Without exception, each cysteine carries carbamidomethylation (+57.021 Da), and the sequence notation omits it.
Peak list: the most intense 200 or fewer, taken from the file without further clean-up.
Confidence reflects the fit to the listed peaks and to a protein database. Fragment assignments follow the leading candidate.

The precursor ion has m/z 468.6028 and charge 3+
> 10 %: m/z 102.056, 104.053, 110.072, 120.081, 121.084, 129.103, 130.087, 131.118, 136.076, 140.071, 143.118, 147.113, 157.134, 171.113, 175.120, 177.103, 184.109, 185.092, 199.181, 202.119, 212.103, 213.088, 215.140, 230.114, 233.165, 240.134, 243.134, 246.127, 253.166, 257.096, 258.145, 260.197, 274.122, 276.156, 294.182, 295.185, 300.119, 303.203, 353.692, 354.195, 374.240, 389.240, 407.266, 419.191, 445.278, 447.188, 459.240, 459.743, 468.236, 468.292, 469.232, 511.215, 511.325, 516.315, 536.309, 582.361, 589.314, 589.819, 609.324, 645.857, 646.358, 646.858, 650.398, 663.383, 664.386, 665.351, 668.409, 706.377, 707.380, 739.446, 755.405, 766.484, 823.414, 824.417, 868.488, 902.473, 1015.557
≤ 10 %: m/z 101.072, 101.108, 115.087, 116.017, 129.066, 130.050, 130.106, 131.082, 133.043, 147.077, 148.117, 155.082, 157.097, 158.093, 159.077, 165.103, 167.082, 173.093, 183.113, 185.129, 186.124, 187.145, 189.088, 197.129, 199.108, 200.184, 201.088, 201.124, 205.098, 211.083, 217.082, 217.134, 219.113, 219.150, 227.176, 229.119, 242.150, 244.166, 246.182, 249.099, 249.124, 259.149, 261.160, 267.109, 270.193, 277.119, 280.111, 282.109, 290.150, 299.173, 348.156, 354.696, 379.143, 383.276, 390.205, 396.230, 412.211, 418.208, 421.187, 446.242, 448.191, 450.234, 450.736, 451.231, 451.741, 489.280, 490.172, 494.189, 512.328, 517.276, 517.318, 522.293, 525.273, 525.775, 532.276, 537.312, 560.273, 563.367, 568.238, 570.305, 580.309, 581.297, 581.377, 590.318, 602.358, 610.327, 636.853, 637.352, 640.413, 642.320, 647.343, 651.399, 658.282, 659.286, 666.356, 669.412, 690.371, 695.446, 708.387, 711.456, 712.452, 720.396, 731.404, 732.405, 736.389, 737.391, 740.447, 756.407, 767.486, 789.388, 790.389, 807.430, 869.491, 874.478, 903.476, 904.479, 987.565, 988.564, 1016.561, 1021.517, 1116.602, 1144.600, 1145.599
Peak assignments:
120.081	imm F
147.113	y1
129.103	y1-18
645.857	y11^2
646.358	y11^2 iso1
130.087	y1-17
823.414	y7
258.145	y2-18
102.056	imm E
276.156	y2
536.309	y4
199.181	a2
589.314	y10^2
824.417	y7 iso1
668.409	b6
389.240	y3
665.351	y5
646.858	y11^2 iso2
868.488	b8
650.398	b6-18
1015.557	b9
121.084	imm F iso1
468.292	int(LRPT)
589.819	y10^2 iso1
739.446	b7
636.853	y11-18^2
148.117	y1 iso1
1016.561	b9 iso1
711.456	a7
537.312	y4 iso1
412.211	y7^2
987.565	a9
383.276	b3
736.389	y6
130.106	y1-18 iso1
581.377	b5
580.309	y10-18^2
640.413	a6
740.447	b7 iso1
563.367	b5-18
1021.517	y9
737.391	y6 iso1
869.491	b8 iso1
637.352	y11-18^2 iso1
647.343	y5-18
227.176	b2
590.318	y10^2 iso2
651.399	b6-18 iso1
669.412	b6 iso1
666.356	y5 iso1
200.184	a2 iso1
988.564	a9 iso1
259.149	y2-18 iso1
390.205	int(EFI)
101.108	imm K
348.156	int(AEF)
Ranking: {"ILRPTSAEFIEK": "firm"}
Modifications: none
Elemental formula: C64H106N16O19
Error: +3.2 ppm
Share of listed intensity explained: 36%
Cleavages seen: 10 of 11
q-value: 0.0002
Order taken from the database: P4-T5
Apparently also in the isolation window: LCFAAAGVK [z=2] - y2 246.182, b2 274.122, y3 303.203, y4 374.240, y5 445.278, y6 516.315, y7 663.383, b8 790.389

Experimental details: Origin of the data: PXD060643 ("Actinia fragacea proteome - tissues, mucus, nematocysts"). The material is from Actinia fragacea. The protein sample was treated with trypsin for digestion. Precursors were fragmented using HCD; instrument: Q Exactive HF.